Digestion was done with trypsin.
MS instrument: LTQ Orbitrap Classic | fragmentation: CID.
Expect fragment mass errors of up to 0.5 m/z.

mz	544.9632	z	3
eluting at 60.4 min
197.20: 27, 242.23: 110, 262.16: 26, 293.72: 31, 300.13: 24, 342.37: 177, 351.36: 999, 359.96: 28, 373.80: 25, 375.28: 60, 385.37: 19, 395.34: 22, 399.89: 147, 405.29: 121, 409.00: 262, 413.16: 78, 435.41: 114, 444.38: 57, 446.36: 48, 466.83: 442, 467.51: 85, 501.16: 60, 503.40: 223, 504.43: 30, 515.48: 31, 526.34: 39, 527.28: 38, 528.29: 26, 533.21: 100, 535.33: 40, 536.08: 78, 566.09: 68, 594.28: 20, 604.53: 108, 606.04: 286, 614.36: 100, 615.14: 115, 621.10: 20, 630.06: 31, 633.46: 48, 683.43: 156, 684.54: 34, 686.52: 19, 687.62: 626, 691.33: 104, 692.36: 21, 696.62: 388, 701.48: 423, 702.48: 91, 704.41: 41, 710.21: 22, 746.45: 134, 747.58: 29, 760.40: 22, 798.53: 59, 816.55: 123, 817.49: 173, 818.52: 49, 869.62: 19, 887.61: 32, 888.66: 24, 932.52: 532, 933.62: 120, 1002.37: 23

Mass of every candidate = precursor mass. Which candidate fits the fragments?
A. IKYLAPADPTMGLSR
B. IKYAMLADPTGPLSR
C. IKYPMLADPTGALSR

Candidate C. Series b and y, matched ions: 10 for A, 9 for B and 28 for C.

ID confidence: secure
Peak annotations:
b2: 242.23
y2: 262.16
y7-H2O++: 342.37
y7++: 351.36
b6++: 373.80
y3: 375.28
y8-H2O++: 399.89
b3: 405.29
y8++: 409.00
y9-H2O++: 435.41
y9++: 444.38
y4: 446.36
b8++: 466.83
y5: 503.40
y5 isotope: 504.43
b9++: 515.48
b11++: 594.28
y6: 604.53
y12-H2O++: 606.04
y12++: 615.14
b12++: 630.06
b5: 633.46
y7-H2O: 683.43
y7-H2O isotope: 684.54
y13-H2O++: 687.62
y13++: 696.62
y7: 701.48
y7 isotope: 702.48
b6: 746.45
b6 isotope: 747.58
y14++: 760.40
y8: 816.55
b7: 817.49
b7 isotope: 818.52
y9: 887.61
b8: 932.52
b8 isotope: 933.62